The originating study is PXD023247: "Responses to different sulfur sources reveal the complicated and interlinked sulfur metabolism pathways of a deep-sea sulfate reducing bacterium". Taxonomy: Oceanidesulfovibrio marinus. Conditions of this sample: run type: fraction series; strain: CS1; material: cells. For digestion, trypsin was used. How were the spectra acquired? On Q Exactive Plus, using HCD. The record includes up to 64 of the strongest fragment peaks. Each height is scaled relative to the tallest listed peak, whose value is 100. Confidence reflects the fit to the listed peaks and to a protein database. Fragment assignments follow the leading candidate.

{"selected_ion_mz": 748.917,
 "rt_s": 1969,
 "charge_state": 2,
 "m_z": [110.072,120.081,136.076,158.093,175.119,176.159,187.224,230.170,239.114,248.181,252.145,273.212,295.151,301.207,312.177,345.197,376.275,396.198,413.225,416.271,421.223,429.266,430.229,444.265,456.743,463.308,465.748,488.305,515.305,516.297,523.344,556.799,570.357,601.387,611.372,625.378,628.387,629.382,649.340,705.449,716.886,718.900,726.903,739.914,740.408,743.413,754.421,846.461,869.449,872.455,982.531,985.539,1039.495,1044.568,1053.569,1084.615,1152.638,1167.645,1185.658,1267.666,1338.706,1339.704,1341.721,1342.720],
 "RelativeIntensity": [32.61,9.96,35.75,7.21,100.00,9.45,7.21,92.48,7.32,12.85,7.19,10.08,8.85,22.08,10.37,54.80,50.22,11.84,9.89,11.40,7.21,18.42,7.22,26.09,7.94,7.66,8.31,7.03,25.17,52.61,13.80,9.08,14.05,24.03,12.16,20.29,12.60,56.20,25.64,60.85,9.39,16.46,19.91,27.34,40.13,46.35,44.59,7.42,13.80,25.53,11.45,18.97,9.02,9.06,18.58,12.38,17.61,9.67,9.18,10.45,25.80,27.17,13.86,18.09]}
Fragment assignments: y1 +R (175.119) | y2 +H (312.177) | y3 +T (413.225) | y5 +IV (625.378) | y6 +E (754.421) | y7 +D (869.449) | y8 +L (982.531) | y9 +A (1053.569) | y10 +V (1152.638) | b1 +[TMT6plex]-D (345.197) | b2 +V (444.265) | b3 +A (515.305) | b4 +L (628.387) | b5 +D (743.413) | b6 +E (872.455) | b7 +I (985.539) | b8 +V (1084.615) | b9 +T (1185.658) | y1-NH3 (158.093) | y2-NH3 (295.151) | y3-NH3 (396.198) | b9-H2O (1167.645) | a2 (416.271) | parent-H2O(2+) (739.914) | parent-NH3(2+) (740.408) | TH internal (239.114) | H immonium (110.072) | whole tag (230.170)
First choice: [TMT6plex]-DVALDEIVTHR
Est. probability: 0.99
PTMs: a TMT 6/10/11-plex tag on the N-terminus; Elemental formula: C62[13C]4H110N17[15N]O21; Calculated mass: 1495.8197 Da; Bonds covered: 10 of 10; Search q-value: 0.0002; Source protein: Heterodisulfide reductase subunit E (DQK91_02320, A0A6P1ZQN0); Residues: 209-219; Precursor neutral mass: 1495.819 Da; Residues whose order the peaks leave open: none